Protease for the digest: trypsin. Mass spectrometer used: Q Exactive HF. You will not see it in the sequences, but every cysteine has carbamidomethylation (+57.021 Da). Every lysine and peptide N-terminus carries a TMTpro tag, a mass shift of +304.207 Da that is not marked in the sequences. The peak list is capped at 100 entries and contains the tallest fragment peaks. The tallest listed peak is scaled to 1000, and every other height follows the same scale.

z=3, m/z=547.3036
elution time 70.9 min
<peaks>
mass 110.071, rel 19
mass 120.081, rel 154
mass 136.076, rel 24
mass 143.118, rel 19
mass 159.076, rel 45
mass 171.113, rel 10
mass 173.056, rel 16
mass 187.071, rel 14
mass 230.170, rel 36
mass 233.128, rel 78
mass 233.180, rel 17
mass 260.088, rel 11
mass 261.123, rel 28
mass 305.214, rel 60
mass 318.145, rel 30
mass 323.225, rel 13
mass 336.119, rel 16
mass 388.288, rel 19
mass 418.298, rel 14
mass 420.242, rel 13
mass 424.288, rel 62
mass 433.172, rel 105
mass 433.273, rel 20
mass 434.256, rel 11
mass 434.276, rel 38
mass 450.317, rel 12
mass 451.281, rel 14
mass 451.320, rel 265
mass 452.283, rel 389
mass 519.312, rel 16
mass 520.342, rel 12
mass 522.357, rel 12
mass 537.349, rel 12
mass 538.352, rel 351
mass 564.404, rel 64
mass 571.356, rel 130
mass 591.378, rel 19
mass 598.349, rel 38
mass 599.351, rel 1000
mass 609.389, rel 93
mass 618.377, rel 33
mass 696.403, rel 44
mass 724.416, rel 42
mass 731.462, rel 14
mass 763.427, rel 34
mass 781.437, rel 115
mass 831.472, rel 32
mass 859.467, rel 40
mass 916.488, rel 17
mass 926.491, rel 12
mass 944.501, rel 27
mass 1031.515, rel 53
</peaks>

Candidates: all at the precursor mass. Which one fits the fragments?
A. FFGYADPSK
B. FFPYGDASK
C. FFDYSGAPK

B, FFPYGDASK.

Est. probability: 99%
Peak assignments: 599.351: b2, 452.283: b1, 538.352: y2, 451.320: y1, 120.081: imm. F, 571.356: a2, 781.437: y5, 433.172: int PYGD, 609.389: y3, 233.128: int PY-CO, 424.288: a1, 305.214: whole tag, 1031.515: b6, 159.076: int AS, 696.403: b3, 724.416: y4, 859.467: b4, 763.427: y5-H2O, 831.472: a4, 318.145: int PYG, 261.123: int PY, 944.501: y6, 136.076: imm. Y, 591.378: y3-H2O, 916.488: b5, 173.056: int GD, 336.119: int YGD, 187.071: int DA, 520.342: y2-H2O, 926.491: y6-H2O